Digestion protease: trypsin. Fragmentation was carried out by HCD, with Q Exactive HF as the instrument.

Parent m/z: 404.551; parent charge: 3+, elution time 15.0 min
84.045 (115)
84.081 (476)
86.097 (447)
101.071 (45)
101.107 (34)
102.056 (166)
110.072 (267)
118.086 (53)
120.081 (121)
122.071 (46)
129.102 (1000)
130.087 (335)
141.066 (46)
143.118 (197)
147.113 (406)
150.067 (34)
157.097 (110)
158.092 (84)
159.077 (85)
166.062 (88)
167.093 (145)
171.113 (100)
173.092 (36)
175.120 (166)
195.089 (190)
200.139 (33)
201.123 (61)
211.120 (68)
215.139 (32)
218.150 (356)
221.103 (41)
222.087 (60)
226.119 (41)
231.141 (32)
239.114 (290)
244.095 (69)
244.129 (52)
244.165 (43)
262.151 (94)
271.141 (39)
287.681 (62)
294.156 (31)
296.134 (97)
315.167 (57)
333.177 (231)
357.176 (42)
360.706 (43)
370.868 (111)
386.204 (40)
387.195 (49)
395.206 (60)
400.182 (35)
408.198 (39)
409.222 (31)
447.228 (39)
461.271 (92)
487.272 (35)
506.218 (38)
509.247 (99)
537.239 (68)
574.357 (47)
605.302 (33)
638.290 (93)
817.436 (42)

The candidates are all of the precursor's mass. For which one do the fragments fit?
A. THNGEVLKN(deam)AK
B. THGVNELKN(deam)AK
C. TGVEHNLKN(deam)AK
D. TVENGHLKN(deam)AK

THGVNELKN(deam)AK, labeled B. Ion types: b and y; matched: 11 for A, 16 for B, 11 for C and 10 for D.

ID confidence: 99%
Fragment ions:
ion	m/z
Imm-E-H2O	84.045
Imm-K-NH3	84.081
Imm-L/I	86.097
Imm-K	101.107
Imm-E	102.056
Imm-H	110.072
y(1)-H2O+	129.102
y(1)-NH3+	130.087
y(1)+	147.113
int GV	157.097
y(3)++	167.093
int HG	195.089
y(2)-H2O+	200.139
y(2)-NH3+	201.123
a(2)+	211.120
y(2)+	218.150
b(2)-H2O+	221.103
y(4)++	231.141
b(2)+	239.114
int NE	244.095
int KN(deam)	244.129
int GVN	271.141
y(5)++	287.681
int HGV	294.156
b(3)+	296.134
y(3)-H2O+	315.167
y(3)+	333.177
int NEL	357.176
y(10)+++	370.868
b(4)+	395.206
int GVNE	400.182
int HGVN	408.198
y(7)++	409.222
y(4)+	461.271
y(9)++	487.272
b(5)+	509.247
y(5)+	574.357
b(6)+	638.290
y(7)+	817.436